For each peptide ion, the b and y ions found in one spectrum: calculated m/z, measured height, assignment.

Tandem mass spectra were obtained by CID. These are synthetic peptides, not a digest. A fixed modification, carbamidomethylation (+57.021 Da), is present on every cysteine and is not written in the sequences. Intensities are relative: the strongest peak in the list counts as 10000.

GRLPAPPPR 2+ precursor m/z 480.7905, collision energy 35
175.119|891 = y1
214.130|3491 = b2
233.642|1583 = y4++
248.156|61 = b5++
269.161|92 = y5++
272.172|416 = y2
296.682|1644 = b6++
317.687|1802 = y6++
327.214|1718 = b3
345.208|2321 = b7++
369.224|674 = y3
374.229|555 = y7++
393.735|694 = b8++
424.267|291 = b4
452.280|481 = y8++
466.277|5054 = y4
495.304|4358 = b5
537.314|929 = y5
592.357|1807 = b6
634.367|10000 = y6
689.409|395 = b7
747.451|6001 = y7
786.462|1602 = b8
903.552|6 = y8

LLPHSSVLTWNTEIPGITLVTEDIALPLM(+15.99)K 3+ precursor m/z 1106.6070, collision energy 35
309.188|67 = y5++
318.179|34 = b6++
324.228|53 = b3
401.249|399 = y7++
407.232|241 = y3
424.255|125 = b8++
458.762|306 = y8++
504.285|10000 = y4
548.319|232 = b5
567.819|157 = b10++
573.807|185 = y10++
617.369|2284 = y5
623.342|222 = y11++
635.351|540 = b6
675.364|350 = b12++
688.406|1713 = y6
734.420|588 = b7
739.886|512 = b13++
786.949|370 = y14++
796.428|1141 = b14++
801.490|795 = y7
815.460|477 = y15++
844.954|532 = b15++
847.504|277 = b8
873.465|678 = b16++
916.517|1642 = y8
920.529|1123 = y17++
930.007|1268 = b17++
980.531|1113 = b18++
985.050|1366 = y18++
1037.073|1672 = b19++
1045.560|2812 = y9
1086.607|3157 = b20++
1092.595|1179 = y20++
1134.631|813 = b10
1137.131|916 = b21++
1146.608|1846 = y10
1185.635|606 = y21++
1201.652|1293 = b22++
1245.676|2549 = y11
1248.674|1082 = b11
1259.165|2285 = b23++
1292.701|1466 = y23++
1315.707|2316 = b24++
1342.235|2703 = y24++
1349.721|921 = b12
1351.226|7705 = b25++
1358.760|1666 = y12
1385.751|563 = y25++
1459.808|1794 = y13
1478.764|2184 = b13
1497.797|427 = y27++
1572.892|543 = y14
1591.848|2039 = b14
1602.865|66 = y29++
1629.913|437 = y15
1688.901|173 = b15
1726.966|1407 = y16
1745.922|199 = b16
1840.050|292 = y17
1859.006|149 = b17
1969.093|200 = y18

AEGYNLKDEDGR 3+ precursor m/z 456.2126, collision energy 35
174.087|553 = y3++
175.119|84 = y1
201.087|10000 = b2
232.140|4236 = y2
238.609|20 = y4++
258.108|599 = b3
296.122|199 = y5++
347.167|640 = y3
360.170|751 = y6++
416.712|707 = y7++
421.172|564 = b4
446.214|593 = b8++
473.733|2366 = y8++
476.210|507 = y4
510.735|239 = b9++
535.215|95 = b5
568.249|2032 = b10++
591.237|1342 = y5
648.297|8848 = y11++
648.299|8848 = b6
719.332|186 = y6
776.394|84 = b7
832.416|50 = y7
891.421|34 = b8
946.459|18 = y8
1020.463|3 = b9

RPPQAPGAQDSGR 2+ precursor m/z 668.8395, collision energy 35
232.140|97 = y2
254.161|490 = b2
317.151|28 = y6++
319.172|7812 = y3
324.185|13 = b6++
351.214|36 = b3
388.214|66 = b8++
394.188|249 = y8++
429.707|25 = y9++
434.199|277 = y4
452.243|141 = b9++
479.272|484 = b4
509.757|62 = b10++
542.263|406 = y11++
550.310|1523 = b5
553.273|108 = b11++
562.258|92 = y5
581.784|157 = b12++
590.789|3105 = y12++
633.295|153 = y6
647.362|394 = b6
690.317|131 = y7
704.384|201 = b7
775.421|497 = b8
787.369|1232 = y8
858.406|616 = y9
903.480|757 = b9
986.465|280 = y10
1018.506|10000 = b10
1083.518|1201 = y11
1105.538|248 = b11
1162.560|710 = b12
1180.571|2153 = y12

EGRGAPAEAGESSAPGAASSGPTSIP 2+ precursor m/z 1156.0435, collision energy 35
343.172|64 = b3
400.194|65 = b4
417.234|14 = y4
471.231|883 = b5
514.287|143 = y5
568.284|28 = b6
571.309|142 = y6
600.268|52 = b13++
639.321|496 = b7
658.341|100 = y7
684.313|63 = b15++
745.373|256 = y8
768.363|1052 = b8
816.410|253 = y9
839.401|994 = b9
870.893|101 = b20++
887.447|68 = y10
896.422|205 = b10
899.404|172 = b21++
944.468|218 = y11
947.930|39 = b22++
998.454|1333 = b23++
1025.465|1364 = b11
1041.521|8740 = y12
1041.970|8740 = b24++
1063.011|572 = y24++
1091.522|595 = y25++
1112.497|1591 = b12
1112.558|1591 = y13
1199.529|1152 = b13
1199.590|1152 = y14
1270.566|10000 = b14
1286.622|463 = y15
1367.619|173 = b15
1415.665|111 = y16
1424.640|167 = b16
1472.686|543 = y17
1495.677|1477 = b17
1543.724|493 = y18
1566.714|1487 = b18
1653.746|617 = b19
1672.766|216 = y19
1740.778|613 = b20
1743.803|47 = y20
1797.800|357 = b21
1840.856|950 = y21
1968.915|67 = y23
1995.900|13 = b23

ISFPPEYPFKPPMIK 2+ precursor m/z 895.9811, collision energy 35
260.197|27 = y2
348.192|23 = b3
391.237|48 = y3
445.245|42 = b4
479.283|50 = y8++
488.290|102 = y4
542.297|18 = b5
560.815|31 = y9++
585.343|1339 = y5
603.813|16 = b10++
625.336|62 = y10++
652.340|27 = b11++
671.340|148 = b6
673.862|314 = y11++
700.866|28 = b12++
713.438|666 = y6
722.389|10000 = y12++
766.386|96 = b13++
795.923|1990 = y13++
822.928|330 = b14++
834.403|713 = b7
839.439|516 = y14++
860.506|136 = y7
931.456|40 = b8
957.559|1754 = y8
1078.524|190 = b9
1120.622|802 = y9
1206.619|487 = b10
1249.665|88 = y10
1303.672|45 = b11
1346.718|1312 = y11
1400.725|12 = b12
1443.771|593 = y12
1531.765|149 = b13
1590.839|17 = y13
1644.849|188 = b14
1677.871|14 = y14

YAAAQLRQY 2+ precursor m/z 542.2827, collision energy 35
182.081|916 = y1
235.108|5063 = b2
306.145|4277 = b3
310.140|1766 = y2
354.195|372 = y5++
377.182|2384 = b4
387.716|344 = b7++
389.714|111 = y6++
425.233|2197 = y7++
451.746|10000 = b8++
460.751|880 = y8++
466.241|6167 = y3
505.241|2903 = b5
579.325|6489 = y4
618.325|2690 = b6
707.383|6675 = y5
774.426|5547 = b7
778.421|5366 = y6
849.458|9907 = y7
902.484|2198 = b8
920.495|683 = y8

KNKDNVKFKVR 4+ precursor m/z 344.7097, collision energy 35
124.418|10 = b3+++
137.597|71 = y2++
162.761|4 = b4+++
175.119|858 = y1
186.124|127 = b3++
201.645|175 = y3++
226.487|554 = y5+++
243.145|242 = b2
243.637|242 = b4++
259.510|169 = y6+++
274.187|1074 = y2
275.179|855 = y4++
276.496|168 = b7+++
297.524|481 = y7+++
325.519|184 = b8+++
339.227|122 = y5++
350.193|80 = b6++
368.217|291 = b9+++
371.240|102 = b3
378.565|759 = y9+++
388.761|787 = y6++
401.240|429 = b10+++
402.282|1659 = y3
416.579|10000 = y10+++
445.782|1600 = y7++
486.267|70 = b4
487.775|177 = b8++
503.296|610 = y8++
549.351|605 = y4
567.343|157 = y9++
600.310|9 = b5
601.356|22 = b10++
624.365|5 = y10++
677.446|100 = y5
699.378|50 = b6
890.557|2 = y7

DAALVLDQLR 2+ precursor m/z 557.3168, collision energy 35
175.119|448 = y1
187.071|685 = b2
258.108|2815 = b3
288.203|1202 = y2
371.193|4158 = b4
372.224|543 = y6++
416.262|682 = y3
428.766|303 = y7++
464.285|808 = y8++
470.261|7729 = b5
499.803|115 = y9++
531.289|4304 = y4
583.345|3047 = b6
644.373|10000 = y5
698.372|674 = b7
743.441|7363 = y6
826.430|1192 = b8
856.525|1890 = y7
927.562|407 = y8
939.515|1859 = b9

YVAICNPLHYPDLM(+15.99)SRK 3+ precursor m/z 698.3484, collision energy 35
263.139|952 = b2
269.144|139 = y4++
303.214|552 = y2
334.176|594 = b3
383.200|290 = y6++
390.246|175 = y3
447.260|321 = b4
513.258|1002 = y8++
537.281|745 = y4
581.787|2014 = y9++
607.291|1973 = b5
616.300|1055 = b10++
638.329|1172 = y10++
650.365|1495 = y5
664.826|1320 = b11++
721.334|680 = b6
722.340|313 = b12++
743.877|1243 = y12++
765.392|775 = y6
778.882|1448 = b13++
818.387|773 = b7
823.893|4141 = y13++
852.400|984 = b14++
862.445|1188 = y7
880.435|1636 = y14++
915.953|10000 = y15++
931.471|321 = b8
965.487|961 = y16++
973.966|1483 = b16++
1025.508|663 = y8
1068.530|179 = b9
1162.567|232 = y9
1231.593|83 = b10
1275.651|19 = y10
1372.704|36 = y11
1443.673|55 = b12